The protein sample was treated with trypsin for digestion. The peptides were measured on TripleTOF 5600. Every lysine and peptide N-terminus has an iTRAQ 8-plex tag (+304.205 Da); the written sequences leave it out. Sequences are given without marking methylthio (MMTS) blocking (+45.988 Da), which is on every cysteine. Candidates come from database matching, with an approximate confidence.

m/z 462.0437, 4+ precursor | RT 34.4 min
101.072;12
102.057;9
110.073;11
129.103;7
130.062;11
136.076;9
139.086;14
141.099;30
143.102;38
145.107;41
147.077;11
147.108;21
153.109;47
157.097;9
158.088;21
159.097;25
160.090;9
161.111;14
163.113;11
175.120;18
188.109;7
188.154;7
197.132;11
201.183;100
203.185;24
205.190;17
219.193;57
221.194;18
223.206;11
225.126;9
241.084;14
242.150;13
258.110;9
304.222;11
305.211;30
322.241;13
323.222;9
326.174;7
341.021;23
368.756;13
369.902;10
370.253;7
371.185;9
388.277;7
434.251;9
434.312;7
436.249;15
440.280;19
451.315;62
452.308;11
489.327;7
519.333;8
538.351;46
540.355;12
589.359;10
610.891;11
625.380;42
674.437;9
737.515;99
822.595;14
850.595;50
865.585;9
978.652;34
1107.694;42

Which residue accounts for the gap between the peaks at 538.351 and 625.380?
That is a gap of 87.029, so it matches serine (S) (residue mass 87.032).

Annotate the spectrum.
immonium Q = 101.07, tag ion = 305.21, y5^2 = 434.25, y1 = 451.32, y2 = 538.35, b5^2 = 610.89, y3 = 625.38, b1 = 737.52, a2 = 822.60, b2 = 850.60, b3 = 978.65, b4 = 1107.69

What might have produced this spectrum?
KLQELSSK
Confidence: 99%